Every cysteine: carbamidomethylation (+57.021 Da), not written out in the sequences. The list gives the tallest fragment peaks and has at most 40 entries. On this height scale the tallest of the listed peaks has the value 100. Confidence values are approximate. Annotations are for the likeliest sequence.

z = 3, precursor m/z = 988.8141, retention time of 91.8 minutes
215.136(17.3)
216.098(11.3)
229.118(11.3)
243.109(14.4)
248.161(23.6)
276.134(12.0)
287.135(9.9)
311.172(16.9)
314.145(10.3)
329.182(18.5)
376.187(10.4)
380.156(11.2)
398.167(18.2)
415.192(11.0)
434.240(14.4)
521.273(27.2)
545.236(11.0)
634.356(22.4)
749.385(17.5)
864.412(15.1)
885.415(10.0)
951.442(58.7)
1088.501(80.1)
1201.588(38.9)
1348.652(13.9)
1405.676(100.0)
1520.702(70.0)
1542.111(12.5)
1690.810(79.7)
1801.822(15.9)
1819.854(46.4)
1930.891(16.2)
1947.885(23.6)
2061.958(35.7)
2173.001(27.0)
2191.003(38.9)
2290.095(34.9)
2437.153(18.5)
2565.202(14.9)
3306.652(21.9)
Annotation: 215.136 (b(2)), 216.098 (int(TN)), 229.118 (int(VE)), 243.109 (int(NAG)), 248.161 (y(2)), 276.134 (int(GAF)), 287.135 (int(TNA)), 311.172 (b(3)-H2O), 314.145 (int(NAGA)), 329.182 (b(3)), 376.187 (int(FVE)), 434.240 (y(3)), 521.273 (y(4)), 634.356 (y(5)), 749.385 (y(6)), 864.412 (y(7)), 951.442 (y(8)), 1088.501 (y(9)), 1201.588 (y(10)), 1348.652 (y(11)), 1405.676 (y(12)), 1520.702 (y(13)), 1690.810 (y(15)), 1819.854 (y(16)), 1930.891 (y(17)-H2O), 2061.958 (y(18)), 2173.001 (y(19)-H2O), 2191.003 (y(19)), 2290.095 (y(20)), 2437.153 (y(21)), 2565.202 (y(23))
Peptide candidates:
- ITNAGAFVELEEGIDGFLHSDDISWTK: high
Explained intensity: 87%
Bonds covered: 21 of 26
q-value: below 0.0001
Measured neutral mass: 2963.420 Da

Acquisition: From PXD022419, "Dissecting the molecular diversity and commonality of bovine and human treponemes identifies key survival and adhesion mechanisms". Sample details: organism: Treponema phagedenis; material: cell pellet. Enzyme used for proteolysis: trypsin. Instrument used: Q Exactive.